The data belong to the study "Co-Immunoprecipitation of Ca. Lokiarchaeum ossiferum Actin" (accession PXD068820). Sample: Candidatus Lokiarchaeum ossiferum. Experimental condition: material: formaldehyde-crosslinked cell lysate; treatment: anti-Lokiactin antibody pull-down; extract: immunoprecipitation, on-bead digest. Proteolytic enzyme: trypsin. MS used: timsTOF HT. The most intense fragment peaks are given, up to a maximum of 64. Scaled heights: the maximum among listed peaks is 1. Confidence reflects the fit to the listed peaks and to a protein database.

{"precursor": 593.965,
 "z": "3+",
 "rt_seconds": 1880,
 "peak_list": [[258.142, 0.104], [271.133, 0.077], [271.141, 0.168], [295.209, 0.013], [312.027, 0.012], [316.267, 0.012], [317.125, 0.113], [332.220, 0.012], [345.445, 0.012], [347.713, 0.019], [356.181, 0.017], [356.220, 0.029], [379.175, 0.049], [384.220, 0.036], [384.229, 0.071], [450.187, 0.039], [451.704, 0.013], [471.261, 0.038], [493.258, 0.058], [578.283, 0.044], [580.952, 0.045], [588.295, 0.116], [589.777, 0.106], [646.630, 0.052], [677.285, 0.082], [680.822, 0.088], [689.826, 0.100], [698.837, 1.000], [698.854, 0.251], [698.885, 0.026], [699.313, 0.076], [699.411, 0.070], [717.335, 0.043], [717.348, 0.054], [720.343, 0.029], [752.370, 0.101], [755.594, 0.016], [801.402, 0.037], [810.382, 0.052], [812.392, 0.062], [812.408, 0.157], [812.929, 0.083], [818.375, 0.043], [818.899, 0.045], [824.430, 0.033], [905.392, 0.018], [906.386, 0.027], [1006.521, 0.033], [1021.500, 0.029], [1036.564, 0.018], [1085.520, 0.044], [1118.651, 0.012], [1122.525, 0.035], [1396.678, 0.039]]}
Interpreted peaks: 258.142 (y2-H2O), 271.141 (b3), 384.220 (b4), 578.283 (y10(2+)), 588.295 (y5), 689.826 (y13-H2O(2+)), 698.837 (y13(2+)), 717.335 (y6), 812.408 (y15(2+)), 818.375 (y7), 1396.678 (y13)
Interpretation: GVNIPSGHLSTENPTEK
Confidence: 0.90
Modified residues: none | Molecular formula: C75H122N22O28 | Calculated monoisotopic mass: 1778.8799 Da | Protein match: Pyruvate kinase (NEF87_004534, A0ABY6HXJ5) | Protein positions: 163-179 | Observed mass: 1778.873 Da